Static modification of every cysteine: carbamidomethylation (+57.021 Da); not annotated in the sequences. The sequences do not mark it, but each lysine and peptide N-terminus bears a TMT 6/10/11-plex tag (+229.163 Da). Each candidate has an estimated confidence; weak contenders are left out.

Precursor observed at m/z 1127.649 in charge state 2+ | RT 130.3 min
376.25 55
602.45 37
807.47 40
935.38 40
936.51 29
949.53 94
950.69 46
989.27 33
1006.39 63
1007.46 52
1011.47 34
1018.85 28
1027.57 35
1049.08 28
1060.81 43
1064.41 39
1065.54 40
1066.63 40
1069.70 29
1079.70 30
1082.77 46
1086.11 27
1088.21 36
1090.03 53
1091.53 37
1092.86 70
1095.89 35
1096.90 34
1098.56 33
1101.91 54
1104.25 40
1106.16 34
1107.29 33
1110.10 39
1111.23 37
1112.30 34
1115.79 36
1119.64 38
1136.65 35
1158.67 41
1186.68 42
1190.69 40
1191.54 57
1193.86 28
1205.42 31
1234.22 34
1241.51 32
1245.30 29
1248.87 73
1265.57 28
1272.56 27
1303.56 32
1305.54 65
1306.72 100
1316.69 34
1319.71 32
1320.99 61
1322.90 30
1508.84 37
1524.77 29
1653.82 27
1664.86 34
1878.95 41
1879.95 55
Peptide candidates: {"FLTSEQALADFAELIK": "99%"}
PTMs: only the fixed ones
Calculated mass: 2253.2662 Da
Intensity explained: 32%
Cleavages seen: 8 of 15
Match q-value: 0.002
Observed mass: 2253.283 Da
Peptide ends: one end was not made by the enzyme
Fragment assignments: 376.25 -> y1 | 602.45 -> y3 | 949.53 -> y6 | 1064.41 -> y7 | 1248.87 -> y9 | 1319.71 -> y10 | 807.47 -> b5 | 935.38 -> b6 | 1006.39 -> b7 | 1119.64 -> b8 | 1190.69 -> b9 | 1305.54 -> b10 | 1878.95 -> b15 | 936.51 -> b6 isotope | 950.69 -> y6 isotope | 1007.46 -> b7 isotope | 1879.95 -> b15 isotope

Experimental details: The sample was taken from Homo sapiens. Sample conditions: material: formalin-fixed paraffin-embedded tumour tissue; clinical group: soft tissue sarcoma; mixed: 10 sarcoma patient samples plus pooled reference; fraction: high-pH fraction 05. Proteolysis was carried out with trypsin. The instrument in this experiment was Orbitrap Fusion Lumos; ions were fragmented by CID. The fragment scans are low resolution (about ±0.5 m/z).